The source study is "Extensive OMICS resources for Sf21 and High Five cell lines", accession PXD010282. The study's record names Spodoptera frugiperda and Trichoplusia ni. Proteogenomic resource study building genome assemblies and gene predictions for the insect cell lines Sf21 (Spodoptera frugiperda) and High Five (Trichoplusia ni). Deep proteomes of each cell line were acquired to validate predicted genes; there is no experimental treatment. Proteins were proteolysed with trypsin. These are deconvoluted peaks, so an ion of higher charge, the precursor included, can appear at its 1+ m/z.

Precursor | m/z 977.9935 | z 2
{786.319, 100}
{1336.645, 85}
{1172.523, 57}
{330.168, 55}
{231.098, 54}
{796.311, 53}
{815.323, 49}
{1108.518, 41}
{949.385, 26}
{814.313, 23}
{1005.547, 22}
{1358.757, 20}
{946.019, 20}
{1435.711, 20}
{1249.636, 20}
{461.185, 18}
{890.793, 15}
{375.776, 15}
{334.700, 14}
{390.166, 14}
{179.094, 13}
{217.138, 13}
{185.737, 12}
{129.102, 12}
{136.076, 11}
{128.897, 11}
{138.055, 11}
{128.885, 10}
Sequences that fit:
* TEVLNLLGFKQDEM[Oxidation]SSK	probable
Modifications: oxidation on M14
Formula: C84H139N21O30S
Calculated monoisotopic mass: 1953.9717 Da
Intensity explained: 24%
Bonds covered: 4 of 16
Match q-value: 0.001
From protein: Protein transport protein Sec31A isoform X1 (LOC113497802, A0A7E5VYH3)
Protein positions: 478-494
Protein's organism: Trichoplusia ni
Precursor neutral mass: 1953.972 Da
Residues whose order the peaks leave open: T1-E2, L4-L7, G8-D12, E13-K17
Fragment annotation: y10 at 1172.523, b3 at 330.168, b2 at 231.098, b12 at 1358.757, y1-18 at 129.102